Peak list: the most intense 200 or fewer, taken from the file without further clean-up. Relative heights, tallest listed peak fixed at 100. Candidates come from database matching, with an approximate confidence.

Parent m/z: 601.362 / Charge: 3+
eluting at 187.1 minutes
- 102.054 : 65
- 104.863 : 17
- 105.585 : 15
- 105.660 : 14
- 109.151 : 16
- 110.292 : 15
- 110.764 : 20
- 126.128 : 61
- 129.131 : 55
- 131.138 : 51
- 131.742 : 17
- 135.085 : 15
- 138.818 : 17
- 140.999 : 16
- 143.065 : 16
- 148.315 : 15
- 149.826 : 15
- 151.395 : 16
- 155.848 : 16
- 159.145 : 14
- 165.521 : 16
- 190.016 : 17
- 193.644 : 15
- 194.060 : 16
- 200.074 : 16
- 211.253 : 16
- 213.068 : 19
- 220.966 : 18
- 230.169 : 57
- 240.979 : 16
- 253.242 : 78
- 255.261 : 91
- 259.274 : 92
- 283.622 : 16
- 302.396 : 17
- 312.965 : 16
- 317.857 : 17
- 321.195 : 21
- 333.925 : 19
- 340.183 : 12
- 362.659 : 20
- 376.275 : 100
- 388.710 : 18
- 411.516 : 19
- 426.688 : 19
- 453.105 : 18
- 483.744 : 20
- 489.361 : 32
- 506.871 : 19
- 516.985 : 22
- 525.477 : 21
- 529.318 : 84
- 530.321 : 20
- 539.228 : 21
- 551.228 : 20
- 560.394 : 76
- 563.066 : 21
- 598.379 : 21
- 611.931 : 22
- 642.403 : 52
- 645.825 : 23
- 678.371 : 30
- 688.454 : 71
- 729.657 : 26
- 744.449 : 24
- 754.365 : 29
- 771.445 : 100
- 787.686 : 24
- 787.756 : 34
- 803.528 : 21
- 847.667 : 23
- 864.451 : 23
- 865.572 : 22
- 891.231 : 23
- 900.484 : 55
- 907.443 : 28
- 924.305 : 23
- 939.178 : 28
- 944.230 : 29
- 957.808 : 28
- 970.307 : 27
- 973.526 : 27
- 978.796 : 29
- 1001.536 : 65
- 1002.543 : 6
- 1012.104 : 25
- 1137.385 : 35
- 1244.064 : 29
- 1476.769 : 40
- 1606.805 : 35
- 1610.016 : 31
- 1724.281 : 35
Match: (+229.16)-ALDIEETLQAIK(+229.16)
Confidence in the match: 99%
Mods: a TMT 6/10/11-plex tag on the N-terminus and a TMT 6/10/11-plex tag on K12 | Molecular formula: C75[13C]8H142N16[15N]2O25 | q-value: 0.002 | Protein's organism: Mytilus galloprovincialis | Order not fixed by the main ion series: A1-D3
Marked peaks: 376.275 is y1+, 489.361 is y2+, 560.394 is y3+, 688.454 is y4+, 529.318 is b3+, 642.403 is b4+, 771.445 is b5+, 900.484 is b6+, 1001.536 is b7+, 102.054 is imm(E), 230.169 is whole tag, 126.128 is tag reporter, 129.131 is tag reporter, 131.138 is tag reporter, 530.321 is b3+ iso1, 1002.543 is b7+ iso1

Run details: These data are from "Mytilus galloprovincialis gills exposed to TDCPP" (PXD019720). The sample analysed here came from Mytilus galloprovincialis. Experimental condition: run type: fraction series; material: gills; mixed conditions: control, solvent control (acetone) and TDCPP 10 µg/L at 7 and 28 days; extract: high pH reversed-phase peptide fraction; fraction: fraction 4. Digest: trypsin. The instrument in this experiment was LTQ Orbitrap Elite.